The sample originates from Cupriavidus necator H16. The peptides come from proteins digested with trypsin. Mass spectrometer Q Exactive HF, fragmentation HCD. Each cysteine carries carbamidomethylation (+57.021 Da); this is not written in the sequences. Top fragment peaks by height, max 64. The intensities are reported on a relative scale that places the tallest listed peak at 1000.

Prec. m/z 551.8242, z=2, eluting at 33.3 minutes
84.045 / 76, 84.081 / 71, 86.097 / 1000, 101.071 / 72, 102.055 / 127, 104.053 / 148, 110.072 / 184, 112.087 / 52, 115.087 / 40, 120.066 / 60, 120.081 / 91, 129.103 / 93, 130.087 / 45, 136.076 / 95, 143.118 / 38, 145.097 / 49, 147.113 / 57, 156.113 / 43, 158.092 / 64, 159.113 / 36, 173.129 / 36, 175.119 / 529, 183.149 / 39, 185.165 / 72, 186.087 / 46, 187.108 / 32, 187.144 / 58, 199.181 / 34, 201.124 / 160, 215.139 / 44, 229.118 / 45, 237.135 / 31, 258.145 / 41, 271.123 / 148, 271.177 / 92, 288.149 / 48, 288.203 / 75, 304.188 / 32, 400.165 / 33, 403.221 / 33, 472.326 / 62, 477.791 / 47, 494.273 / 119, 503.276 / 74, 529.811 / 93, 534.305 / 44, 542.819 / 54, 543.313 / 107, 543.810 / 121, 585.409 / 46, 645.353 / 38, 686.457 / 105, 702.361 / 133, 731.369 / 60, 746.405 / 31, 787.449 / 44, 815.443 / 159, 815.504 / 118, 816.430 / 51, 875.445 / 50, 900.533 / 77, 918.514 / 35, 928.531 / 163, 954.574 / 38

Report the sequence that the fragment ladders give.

Taking the precursor at m/z 551.8242 with its charge of 2+, we get a neutral mass of 1101.634 Da.

We read the y series from the C-terminus, starting from water plus a proton (19.018):
y1 175.119: +156.101 = R
y2 288.203: +113.084 = L/I
y4 472.326: +184.123 = a gap that fits A + L/I (order open)
y5 585.409: +113.083 = L/I
y6 686.457: +101.048 = T
y7 815.504: +129.047 = E
Subtract the last y ion from the whole peptide (MH+): 287.14 = a gap that fits M + R, or T + W (order open)

Stepping through the b ions from the N-terminus, beginning from a proton (1.007):
b2 288.149: +287.142 = a gap that fits M + R, or T + W (order open)
b? 702.361: +414.212 = an unassigned stretch
b? 815.443: +113.082 = L/I
b? 928.531: +113.088 = L/I
Interval from the last b ion to the full peptide (MH+ less H2O): 156.10 = R

b 702.361 plus y 472.326 differs from the neutral mass plus two protons by 71.04 = A

That gives <287.142>ETLALLR; these steps do not settle the rest. L is written for L/I.

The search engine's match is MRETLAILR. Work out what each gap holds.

The gap of 287.142 is MR, calculated 287.142.
Whole peptide: calculated 1101.633 Da, measured 1101.634.

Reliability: 99%
Peak assignments:
ion	m/z
imm(E-H2O)	84.045
imm(L/I)	86.097
imm(E)	102.055
imm(M)	104.053
imm(R-NH3)	112.087
y1-NH3	158.092
y1	175.119
internal TL-CO	187.144
internal TL	215.139
b2-NH3	271.123
y2-NH3	271.177
b2	288.149
y2	288.203
b3-NH3	400.165
y4	472.326
y8-NH3^2	477.791
parent-H2O^2	542.819
parent-NH3^2	543.313
y5	585.409
y6	686.457
b6	702.361
a7	787.449
b7	815.443
y7	815.504
a8	900.533
b8	928.531
y8-NH3	954.574